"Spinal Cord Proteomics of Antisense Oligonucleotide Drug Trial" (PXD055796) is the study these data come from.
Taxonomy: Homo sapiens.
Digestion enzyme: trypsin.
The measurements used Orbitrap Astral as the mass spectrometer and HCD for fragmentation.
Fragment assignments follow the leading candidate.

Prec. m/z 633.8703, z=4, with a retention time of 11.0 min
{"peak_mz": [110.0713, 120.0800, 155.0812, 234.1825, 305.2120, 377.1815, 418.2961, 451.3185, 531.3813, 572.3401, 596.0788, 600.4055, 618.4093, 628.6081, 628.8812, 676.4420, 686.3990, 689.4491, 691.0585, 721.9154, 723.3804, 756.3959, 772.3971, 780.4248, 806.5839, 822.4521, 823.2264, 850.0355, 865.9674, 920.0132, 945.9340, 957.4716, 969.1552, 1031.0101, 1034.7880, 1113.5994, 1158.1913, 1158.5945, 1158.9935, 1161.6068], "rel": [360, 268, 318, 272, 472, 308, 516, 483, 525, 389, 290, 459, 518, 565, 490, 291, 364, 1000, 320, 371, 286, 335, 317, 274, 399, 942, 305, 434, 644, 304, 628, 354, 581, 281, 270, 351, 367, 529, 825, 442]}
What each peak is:
451.3185 → y1 +K(+304.21)
572.3401 → y8^2+
628.8812 → y9^2+ +L
686.3990 → y10^2+ +D
721.9154 → y11^2+ +A
822.4521 → y14^2+ +GGS
865.9674 → y15^2+ +S
418.2961 → b1 +(+304.21)-I
531.3813 → b2 +I
618.4093 → b3 +S
689.4491 → b4 +A
600.4055 → b3-H2O
305.2120 → tag ion
Top candidate: (+304.21)-IISALSGGSADLGGPRDPLK(+304.21)
How sure: 99%
Formula: C99[13C]14H192N26[15N]4O34 | Bond coverage: 11 of 19 | Protein: NBAS subunit of NRZ tethering complex (NBAS, A2RRP1) | Residues: 2044-2063 | Species: Homo sapiens | Precursor neutral mass: 2531.452 Da